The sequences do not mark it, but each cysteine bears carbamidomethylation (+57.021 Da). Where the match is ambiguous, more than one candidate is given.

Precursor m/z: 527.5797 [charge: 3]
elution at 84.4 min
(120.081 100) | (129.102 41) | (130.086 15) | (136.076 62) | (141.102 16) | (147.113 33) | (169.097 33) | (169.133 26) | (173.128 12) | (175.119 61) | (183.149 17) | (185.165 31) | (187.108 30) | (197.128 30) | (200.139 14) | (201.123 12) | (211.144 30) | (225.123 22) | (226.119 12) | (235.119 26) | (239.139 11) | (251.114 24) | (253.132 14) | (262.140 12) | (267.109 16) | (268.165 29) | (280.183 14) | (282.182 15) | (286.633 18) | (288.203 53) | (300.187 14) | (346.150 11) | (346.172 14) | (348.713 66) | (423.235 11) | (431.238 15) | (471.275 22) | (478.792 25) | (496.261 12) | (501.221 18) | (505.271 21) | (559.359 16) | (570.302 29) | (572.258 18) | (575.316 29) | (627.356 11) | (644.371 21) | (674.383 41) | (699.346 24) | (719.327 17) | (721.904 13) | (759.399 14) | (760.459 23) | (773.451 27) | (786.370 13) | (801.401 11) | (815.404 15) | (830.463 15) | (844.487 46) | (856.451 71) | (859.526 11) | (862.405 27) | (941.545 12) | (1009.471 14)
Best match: HPEHAFYEFTFR (0.99)
Mods: none | Formula: C76H97N19O19 | Mass error: -2.2 ppm | Backbone bonds with an ion: 8 of 11 | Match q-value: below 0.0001 | Neutral mass: 1579.717 Da | Order not fixed by the main ion series: H1-P2, E3-H4, T10-F11
Fragment annotation:
(120.081 100) imm(F) | (129.102 41) ? | (130.086 15) ? | (136.076 62) imm(Y) | (141.102 16) ? | (147.113 33) ? | (169.097 33) ? | (169.133 26) ? | (173.128 12) ? | (175.119 61) y1 | (183.149 17) ? | (185.165 31) ? | (187.108 30) ? | (197.128 30) ? | (200.139 14) ? | (201.123 12) ? | (211.144 30) ? | (225.123 22) ? | (226.119 12) ? | (235.119 26) b2 | (239.139 11) ? | (251.114 24) b4++ | (253.132 14) ? | (262.140 12) ? | (267.109 16) ? | (268.165 29) ? | (280.183 14) ? | (282.182 15) ? | (286.633 18) b5++ | (288.203 53) ? | (300.187 14) ? | (346.150 11) b3-H2O | (346.172 14) ? | (348.713 66) ? | (423.235 11) y3 | (431.238 15) ? | (471.275 22) ? | (478.792 25) ? | (496.261 12) ? | (501.221 18) b4 | (505.271 21) ? | (559.359 16) ? | (570.302 29) y4 | (572.258 18) b5 | (575.316 29) ? | (627.356 11) ? | (644.371 21) ? | (674.383 41) ? | (699.346 24) y5 | (719.327 17) b6 | (721.904 13) ? | (759.399 14) ? | (760.459 23) ? | (773.451 27) ? | (786.370 13) ? | (801.401 11) ? | (815.404 15) ? | (830.463 15) ? | (844.487 46) ? | (856.451 71) ? | (859.526 11) ? | (862.405 27) y6 | (941.545 12) ? | (1009.471 14) y7

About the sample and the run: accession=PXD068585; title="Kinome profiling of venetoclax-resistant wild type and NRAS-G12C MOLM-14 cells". Biological source: Homo sapiens. Conditions of this sample: strain: MOLM-14; material: cells; genotype: NRAS G12C; extract: multiplexed kinase inhibitor bead enrichment. The digesting enzyme was trypsin. Acquisition: HCD on Q Exactive HF.